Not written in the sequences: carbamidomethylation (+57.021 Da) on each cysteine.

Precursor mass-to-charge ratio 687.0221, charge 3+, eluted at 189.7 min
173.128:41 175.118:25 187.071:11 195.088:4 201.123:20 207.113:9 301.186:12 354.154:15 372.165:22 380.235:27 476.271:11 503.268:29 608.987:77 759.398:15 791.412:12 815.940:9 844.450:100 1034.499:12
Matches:
  SFHGLALNVDMDLAPFRR | fairly high
Calculated monoisotopic mass: 2058.0469 Da
Bonds covered: 7 of 17
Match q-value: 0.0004
Protein's organism: Pseudomonas putida
Observed mass: 2058.044 Da
Fragment annotation:
175.12,y_1
195.09,int HG
207.11,a_2
354.15,b_3-18
372.17,b_3
380.24,y_6^2
503.27,y_8^2
608.99,y_16^3
759.40,y_13^2
815.94,y_14^2
844.45,y_15^2

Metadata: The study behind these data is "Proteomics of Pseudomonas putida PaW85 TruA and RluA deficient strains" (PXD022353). The sample comes from Pseudomonas putida KT2440. Sample details: strain: PaW85 (KT2440 isogenic); material: whole cells; genotype: rluA deletion; medium: M9 glucose + casamino acids; time: mid-log phase. The digesting enzyme was trypsin. The experiment used LTQ Orbitrap XL as its mass spectrometer.